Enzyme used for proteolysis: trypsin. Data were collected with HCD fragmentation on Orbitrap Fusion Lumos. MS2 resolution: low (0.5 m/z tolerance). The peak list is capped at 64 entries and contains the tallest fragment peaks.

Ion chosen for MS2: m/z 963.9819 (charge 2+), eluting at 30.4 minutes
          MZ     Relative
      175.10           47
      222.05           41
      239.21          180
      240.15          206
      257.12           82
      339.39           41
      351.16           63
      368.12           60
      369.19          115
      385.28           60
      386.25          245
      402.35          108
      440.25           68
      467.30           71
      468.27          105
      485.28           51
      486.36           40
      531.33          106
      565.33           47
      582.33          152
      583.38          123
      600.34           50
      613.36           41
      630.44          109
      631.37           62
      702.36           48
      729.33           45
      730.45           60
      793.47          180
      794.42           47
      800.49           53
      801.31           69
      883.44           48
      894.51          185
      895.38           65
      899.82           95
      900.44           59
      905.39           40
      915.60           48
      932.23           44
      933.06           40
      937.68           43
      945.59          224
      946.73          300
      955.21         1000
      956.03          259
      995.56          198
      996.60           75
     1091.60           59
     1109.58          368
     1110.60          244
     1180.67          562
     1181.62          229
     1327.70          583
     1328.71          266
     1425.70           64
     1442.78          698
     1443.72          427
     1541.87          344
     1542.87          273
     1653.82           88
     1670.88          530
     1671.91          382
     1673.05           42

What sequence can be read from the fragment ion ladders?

The neutral mass of the precursor (m/z 963.9819, 2+) is 1925.949 Da.

In the y series, reading runs from the C-terminus and begins at water plus a proton (19.018):
y1 175.10: +156.08 = R
y3 402.35: +227.25 = a gap that may be A + R, or K/Q + V, or L/I + N (this step gives no order)
y4 531.33: +128.98 = E
y5 630.44: +99.11 = V
y6 793.47: +163.03 = Y
y7 894.51: +101.04 = T
y8 995.56: +101.05 = T
y9 1109.58: +114.02 = N
y10 1180.67: +71.09 = A
y11 1327.70: +147.03 = F
y12 1442.78: +115.08 = D
y13 1541.87: +99.09 = V
y14 1670.88: +129.01 = E
Remainder from the last y ion to MH+: 256.08 = possibly K/Q + K/Q

Reading the b ions from the N-terminus, with a proton (1.007) as the start:
b2 257.12: +256.11 = possibly K/Q + K/Q
b3 386.25: +129.13 = E
b4 485.28: +99.03 = V
b5 600.34: +115.06 = D
b ion 1653.82: +1053.48 = an unassigned stretch
The gap from the last b ion to the whole peptide (MH+, less water) is 255.13, which corresponds to a gap that may be R + V (this step gives no order)

Joining the ladders at b 1653.82 and y 402.35: 128.21 = K/Q
Joining the ladders at b 1653.82 and y 175.10: 99.04 = V

These steps get as far as <gap 256.11>EVDFANTTYVE(K/Q)VR, leaving the gaps open.

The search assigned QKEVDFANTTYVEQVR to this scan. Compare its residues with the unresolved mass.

- QK: calculated 256.154, observed 256.11
The whole peptide comes to 1925.948 Da, against 1925.949 measured.

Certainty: 0.99
Annotation: 955.21 precursor-H2O++, 1442.78 y_12, 1327.70 y_11, 1180.67 y_10, 1670.88 y_14, 1443.72 y_12 iso1, 1671.91 y_14 iso1, 1109.58 y_9, 1541.87 y_13, 1542.87 y_13 iso1, 1328.71 y_11 iso1, 386.25 b_3, 1110.60 y_9 iso1, 1181.62 y_10 iso1, 240.15 b_2-NH3, 995.56 y_8, 894.51 y_7, 239.21 b_2-H2O, 793.47 y_6, 582.33 b_5-H2O, 369.19 b_3-NH3, 630.44 y_5, 402.35 y_3, 531.33 y_4, 468.27 b_4-NH3, 899.82 y_15++, 1653.82 b_14, 257.12 b_2, 996.60 y_8 iso1, 467.30 b_4-H2O, 801.31 b_7-NH3, 895.38 y_7 iso1, 1425.70 y_12-NH3, 368.12 b_3-H2O, 385.28 y_3-NH3, 730.45 b_6-NH3, 1091.60 y_9-H2O, 800.49 b_7-H2O, 485.28 b_4, 600.34 b_5, 915.60 b_8-NH3, 175.10 y_1, 794.42 y_6 iso1, 729.33 b_6-H2O, 613.36 y_5-NH3